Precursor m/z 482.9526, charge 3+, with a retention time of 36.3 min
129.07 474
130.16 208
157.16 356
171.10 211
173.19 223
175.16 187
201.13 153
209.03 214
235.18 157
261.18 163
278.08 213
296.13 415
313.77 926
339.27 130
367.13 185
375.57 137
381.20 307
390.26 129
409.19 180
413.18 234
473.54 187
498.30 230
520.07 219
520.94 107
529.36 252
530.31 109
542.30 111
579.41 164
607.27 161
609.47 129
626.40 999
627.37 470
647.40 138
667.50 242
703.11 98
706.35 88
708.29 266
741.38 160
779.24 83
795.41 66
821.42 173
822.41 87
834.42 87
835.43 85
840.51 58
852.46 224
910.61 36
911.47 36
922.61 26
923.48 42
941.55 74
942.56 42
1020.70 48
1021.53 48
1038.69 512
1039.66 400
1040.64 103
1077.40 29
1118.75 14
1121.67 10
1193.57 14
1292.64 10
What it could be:
#1 SLLAVTRVTPAYR (confidence 98%)
Mods: none; Explained intensity: 30%; Cleavages seen: 6 of 12; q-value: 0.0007; Precursor neutral mass: 1445.836 Da; Residues whose order the peaks leave open: S1-L2, L3-R7, A11-Y12
Fragment assignments: 157.16 y1-H2O; 173.19 a2; 175.16 y1; 201.13 b2; 296.13 b3-H2O; 367.13 b4-H2O; 409.19 y3; 520.07 b10(2+); 607.27 y5; 706.35 y6; 741.38 b7; 840.51 b8; 923.48 b9-H2O; 941.55 b9; 942.56 b9+i; 1020.70 b10-H2O; 1038.69 b10; 1039.66 b10+i

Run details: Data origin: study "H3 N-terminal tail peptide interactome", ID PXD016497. Sample: Xenopus laevis. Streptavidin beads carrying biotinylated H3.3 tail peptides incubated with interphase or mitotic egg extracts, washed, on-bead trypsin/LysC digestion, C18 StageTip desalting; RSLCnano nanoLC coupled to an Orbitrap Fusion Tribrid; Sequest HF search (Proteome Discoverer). The sample: material: egg extract; extract: biotinylated H3.3 N-terminal tail peptide pull-down, streptavidin beads. The peptides come from proteins digested with trypsin. MS2 fragmentation method: HCD. The fragment scans are low resolution (about ±0.5 m/z).